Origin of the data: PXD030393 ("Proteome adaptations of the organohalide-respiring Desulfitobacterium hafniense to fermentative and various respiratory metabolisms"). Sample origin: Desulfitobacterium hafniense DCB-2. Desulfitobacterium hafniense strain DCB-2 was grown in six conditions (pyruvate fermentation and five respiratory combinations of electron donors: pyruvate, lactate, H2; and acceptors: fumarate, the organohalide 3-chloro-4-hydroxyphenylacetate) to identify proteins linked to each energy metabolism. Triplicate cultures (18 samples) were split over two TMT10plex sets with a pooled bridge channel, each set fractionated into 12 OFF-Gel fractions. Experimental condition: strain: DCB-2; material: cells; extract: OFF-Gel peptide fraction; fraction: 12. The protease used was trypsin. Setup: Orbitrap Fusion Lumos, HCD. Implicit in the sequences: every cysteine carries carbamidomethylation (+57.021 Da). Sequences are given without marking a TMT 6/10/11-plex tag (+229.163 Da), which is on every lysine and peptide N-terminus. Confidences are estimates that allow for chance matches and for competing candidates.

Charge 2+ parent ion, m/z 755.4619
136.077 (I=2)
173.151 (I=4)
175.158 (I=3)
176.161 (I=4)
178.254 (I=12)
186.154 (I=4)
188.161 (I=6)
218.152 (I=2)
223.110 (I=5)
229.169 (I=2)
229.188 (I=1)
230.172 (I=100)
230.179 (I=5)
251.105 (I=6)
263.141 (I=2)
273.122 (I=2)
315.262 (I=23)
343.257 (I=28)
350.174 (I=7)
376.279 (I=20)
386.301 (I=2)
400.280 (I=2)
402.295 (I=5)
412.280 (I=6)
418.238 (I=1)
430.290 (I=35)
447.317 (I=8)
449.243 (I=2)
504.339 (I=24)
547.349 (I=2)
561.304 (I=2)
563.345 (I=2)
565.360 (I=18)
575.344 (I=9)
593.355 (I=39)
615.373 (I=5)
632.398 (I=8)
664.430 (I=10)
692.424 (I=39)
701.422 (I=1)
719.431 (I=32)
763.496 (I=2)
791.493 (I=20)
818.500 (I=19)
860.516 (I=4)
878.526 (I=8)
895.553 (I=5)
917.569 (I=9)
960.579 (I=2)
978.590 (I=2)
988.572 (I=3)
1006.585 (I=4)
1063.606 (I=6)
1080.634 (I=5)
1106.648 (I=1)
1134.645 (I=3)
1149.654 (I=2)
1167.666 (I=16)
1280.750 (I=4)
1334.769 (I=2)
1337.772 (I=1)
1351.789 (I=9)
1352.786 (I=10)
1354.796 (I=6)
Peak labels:
230.172  tag ion
593.355  b3+
692.424  b4+
430.290  b2+
719.431  y5+
343.257  b1+
504.339  y3+
315.262  a1+
376.279  y1+
791.493  b5+
818.500  y6+
565.360  a3+
1167.666  y9+
664.430  a4+
917.569  y7+
575.344  b3-H2O+
632.398  y4+
878.526  b6+
447.317  y2+
350.174  int SYV
251.105  int SY
1063.606  b8+
412.280  b2-H2O+
223.110  int SY-CO
615.373  y4-NH3+
402.295  a2+
1080.634  y8+
860.516  b6-H2O+
1006.585  b7+
988.572  b7-H2O+
1134.645  b9+
136.077  imm Y
763.496  a5+
263.141  int YV
978.590  a7+
273.122  int SQG
1149.654  y9-H2O+
449.243  int SYVV
1106.648  a9+
701.422  y5-H2O+
What it could be:
1) ISYVVSQGAK | 0.99
Modifications: only the fixed ones | Monoisotopic mass: 1508.8968 Da | Error: +8.2 ppm | Cleavages seen: 9 of 9 | Species: Desulfitobacterium hafniense | Neutral mass: 1508.909 Da | Termini: one end was not made by the enzyme